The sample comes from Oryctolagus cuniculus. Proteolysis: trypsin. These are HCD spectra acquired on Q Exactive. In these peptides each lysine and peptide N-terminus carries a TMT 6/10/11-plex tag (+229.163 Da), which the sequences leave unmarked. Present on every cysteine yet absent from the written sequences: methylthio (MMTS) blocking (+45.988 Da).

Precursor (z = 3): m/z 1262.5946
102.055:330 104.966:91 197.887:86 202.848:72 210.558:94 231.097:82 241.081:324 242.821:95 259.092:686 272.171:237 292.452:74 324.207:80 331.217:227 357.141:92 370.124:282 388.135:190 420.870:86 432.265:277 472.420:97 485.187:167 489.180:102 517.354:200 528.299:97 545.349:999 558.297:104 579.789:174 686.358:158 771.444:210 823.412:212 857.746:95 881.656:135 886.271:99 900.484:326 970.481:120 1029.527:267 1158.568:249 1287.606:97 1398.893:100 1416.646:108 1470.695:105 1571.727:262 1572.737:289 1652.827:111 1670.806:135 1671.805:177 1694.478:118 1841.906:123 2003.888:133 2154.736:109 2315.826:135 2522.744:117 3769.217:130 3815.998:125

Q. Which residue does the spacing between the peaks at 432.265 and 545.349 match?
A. The difference is 113.084, which corresponds to leucine or isoleucine (L/I), residue mass 113.084.

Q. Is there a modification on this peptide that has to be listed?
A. None to report.

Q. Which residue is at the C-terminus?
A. R, that is, arginine.

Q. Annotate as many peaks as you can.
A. y2 272.171; y5 558.297; y6 686.358; y7 823.412; y8 970.481; y12 1470.695; y13 1571.727; y14 1670.806; b1 331.217; b2 432.265; b3 545.349; b5 771.444; b6 900.484; b7 1029.527; b8 1158.568; b9 1287.606; b10 1416.646; a3 517.354; int(TE) 231.097; int(EE-H2O) 241.081; int(EE) 259.092; int(EEE-H2O) 370.124; int(EEE) 388.135; int(PEEE) 485.187; int(TEEE) 489.180; imm(E) 102.055; y13 iso1 1572.737; y14 iso1 1671.805

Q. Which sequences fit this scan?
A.
  TTLPEEEEEEEEEAAGLVTEEELFHQQGTPR, 99%

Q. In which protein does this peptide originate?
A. Lamin-B1 (LMNB1, G1ST69), residues 548 to 578.

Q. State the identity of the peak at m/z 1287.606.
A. m/z 1287.606 is due to b9, that is, the first 9 residues (TTLPEEEEE), charge 1+.

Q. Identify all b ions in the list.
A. b1, b2, b3, b5, b6, b7, b8, b9 and b10.